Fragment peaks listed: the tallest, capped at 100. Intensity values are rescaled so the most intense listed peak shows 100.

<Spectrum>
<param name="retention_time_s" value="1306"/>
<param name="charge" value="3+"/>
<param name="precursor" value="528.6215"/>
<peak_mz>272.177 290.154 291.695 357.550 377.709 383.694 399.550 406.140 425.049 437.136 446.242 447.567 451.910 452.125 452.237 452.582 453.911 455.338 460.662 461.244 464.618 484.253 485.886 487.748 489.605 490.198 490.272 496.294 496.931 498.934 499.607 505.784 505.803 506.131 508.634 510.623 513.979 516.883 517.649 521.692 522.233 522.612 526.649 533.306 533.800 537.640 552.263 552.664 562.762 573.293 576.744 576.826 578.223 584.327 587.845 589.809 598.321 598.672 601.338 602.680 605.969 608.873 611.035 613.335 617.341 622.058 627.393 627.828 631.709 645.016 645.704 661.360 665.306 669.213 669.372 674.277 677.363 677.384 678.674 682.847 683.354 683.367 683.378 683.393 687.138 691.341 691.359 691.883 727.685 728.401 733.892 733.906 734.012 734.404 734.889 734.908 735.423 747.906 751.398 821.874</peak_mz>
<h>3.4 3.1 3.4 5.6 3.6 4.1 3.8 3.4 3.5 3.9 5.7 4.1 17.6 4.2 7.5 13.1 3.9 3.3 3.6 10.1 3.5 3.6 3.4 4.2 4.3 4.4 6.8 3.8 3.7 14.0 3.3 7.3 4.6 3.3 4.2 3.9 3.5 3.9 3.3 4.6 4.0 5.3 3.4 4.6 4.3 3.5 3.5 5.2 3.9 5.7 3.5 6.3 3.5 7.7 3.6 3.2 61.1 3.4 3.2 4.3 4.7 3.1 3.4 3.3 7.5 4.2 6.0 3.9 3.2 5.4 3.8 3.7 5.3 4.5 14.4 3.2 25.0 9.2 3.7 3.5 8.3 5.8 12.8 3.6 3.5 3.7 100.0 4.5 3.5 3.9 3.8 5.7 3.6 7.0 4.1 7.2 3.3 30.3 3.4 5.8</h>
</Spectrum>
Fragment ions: 484.253 is y8++ | 584.327 is y10++ +TV | 617.341 is b5 | 377.709 is b6++ +H | 533.800 is b9++ +VRG | 598.321 is b10++ +E | 691.359 is b11++ +W | 747.906 is b12++ +L | 734.889 is y12-H2O++ | 589.809 is b10-NH3++ | 682.847 is b11-NH3++ | 522.612 is parent-H2O+++
Interpretation: PRYTVHVRGEWLA - 0.99
Modifications: none
Monoisotopic mass: 1582.8368 Da
Matched intensity: 34%
Bonds covered: 7 of 12
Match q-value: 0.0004
Species: Mus musculus

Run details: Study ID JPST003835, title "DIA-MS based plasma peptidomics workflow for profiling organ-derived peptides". Taxonomy: Mus musculus. Sample conditions: material: liver; extract: endogenous peptide extract. The peptides were measured without protease digestion. Instrument used: timsTOF HT.